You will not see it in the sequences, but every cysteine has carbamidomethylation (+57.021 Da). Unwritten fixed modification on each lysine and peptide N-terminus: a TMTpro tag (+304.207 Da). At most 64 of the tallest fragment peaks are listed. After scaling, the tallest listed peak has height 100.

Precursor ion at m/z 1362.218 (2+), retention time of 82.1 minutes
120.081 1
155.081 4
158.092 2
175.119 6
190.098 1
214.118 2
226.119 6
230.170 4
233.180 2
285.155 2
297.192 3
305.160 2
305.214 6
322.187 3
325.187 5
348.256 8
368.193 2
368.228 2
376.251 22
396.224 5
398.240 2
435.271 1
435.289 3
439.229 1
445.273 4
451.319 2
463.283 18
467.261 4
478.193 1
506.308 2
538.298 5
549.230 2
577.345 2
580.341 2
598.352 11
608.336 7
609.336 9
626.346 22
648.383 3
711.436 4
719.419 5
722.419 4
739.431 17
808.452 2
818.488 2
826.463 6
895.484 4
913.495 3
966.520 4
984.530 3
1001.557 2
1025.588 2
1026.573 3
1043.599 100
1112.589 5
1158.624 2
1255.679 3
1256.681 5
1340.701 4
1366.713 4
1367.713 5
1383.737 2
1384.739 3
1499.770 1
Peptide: ASYISSAQLDQPDPGAVAAAAIFR
Confidence: high, 99%
Modifications: only the fixed ones
Molecular formula: C115[13C]7H192N30[15N]2O38
Bond coverage: 20 of 23
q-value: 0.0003
Order not shown by the fragments: L9-D10, P14-A16
Identified fragments: 175.119 y1, 322.187 y2, 435.271 y3, 506.308 y4, 577.345 y5, 648.383 y6, 719.419 y7, 818.488 y8, 1043.599 y11, 1158.624 y12, 1255.679 y13, 1383.737 y14, 376.251 b1, 463.283 b2, 626.346 b3, 739.431 b4, 826.463 b5, 913.495 b6, 984.530 b7, 1112.589 b8, 1340.701 b10, 158.092 y1-NH3, 305.160 y2-NH3, 1026.573 y11-NH3, 1366.713 y14-NH3, 445.273 b2-H2O, 608.336 b3-H2O, 808.452 b5-H2O, 895.484 b6-H2O, 966.520 b7-H2O, 348.256 a1, 435.289 a2, 598.352 a3, 711.436 a4, 155.081 internal PG, 214.118 internal AAA, 226.119 internal QP, 285.155 internal AAAA, 325.187 internal PGAV, 396.224 internal PGAVA, 467.261 internal PGAVAA, 120.081 immonium F, 305.214 cleaved tag, 1256.681 y13 13C, 1367.713 y14-NH3 13C, 1384.739 y14 13C

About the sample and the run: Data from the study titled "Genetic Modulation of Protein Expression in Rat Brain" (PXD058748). The sample is from Rattus norvegicus. Proteolysis: trypsin. Spectra were recorded on Orbitrap Fusion using HCD fragmentation.